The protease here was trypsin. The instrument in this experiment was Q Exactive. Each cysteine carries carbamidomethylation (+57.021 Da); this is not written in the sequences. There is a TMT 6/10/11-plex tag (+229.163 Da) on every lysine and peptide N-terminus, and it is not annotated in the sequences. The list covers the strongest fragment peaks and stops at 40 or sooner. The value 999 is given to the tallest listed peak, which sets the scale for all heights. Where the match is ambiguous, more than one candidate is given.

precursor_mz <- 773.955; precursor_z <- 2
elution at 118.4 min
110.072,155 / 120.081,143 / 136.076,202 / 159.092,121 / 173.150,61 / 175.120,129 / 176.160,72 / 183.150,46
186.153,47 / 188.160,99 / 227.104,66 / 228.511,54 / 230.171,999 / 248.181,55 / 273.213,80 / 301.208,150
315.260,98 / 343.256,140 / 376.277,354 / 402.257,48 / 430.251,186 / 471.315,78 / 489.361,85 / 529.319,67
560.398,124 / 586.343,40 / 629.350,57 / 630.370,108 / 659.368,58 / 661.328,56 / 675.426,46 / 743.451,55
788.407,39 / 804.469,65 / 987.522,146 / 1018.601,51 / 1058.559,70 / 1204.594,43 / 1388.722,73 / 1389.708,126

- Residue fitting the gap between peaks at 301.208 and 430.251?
  A residue mass of 129.043, that of glutamate (E), matches the observed gap of 129.043.

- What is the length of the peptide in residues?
  The peptide is 10 residues long.

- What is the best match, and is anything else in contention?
  AEVTIEDALK, very strong

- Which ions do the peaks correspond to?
  230.171: tag ion, 273.213: a1, 301.208: b1, 376.277: y1, 402.257: a2, 430.251: b2, 489.361: y2, 529.319: b3, 560.398: y3, 630.370: b4, 675.426: y4, 743.451: b5, 804.469: y5, 987.522: b7, 1018.601: y7, 1058.559: b8

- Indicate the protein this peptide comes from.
  Small ribosomal subunit protein eS12 (RPS12, P48589), residues 20 to 29.

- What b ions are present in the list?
  b1, b2, b3, b4, b5, b7 and b8.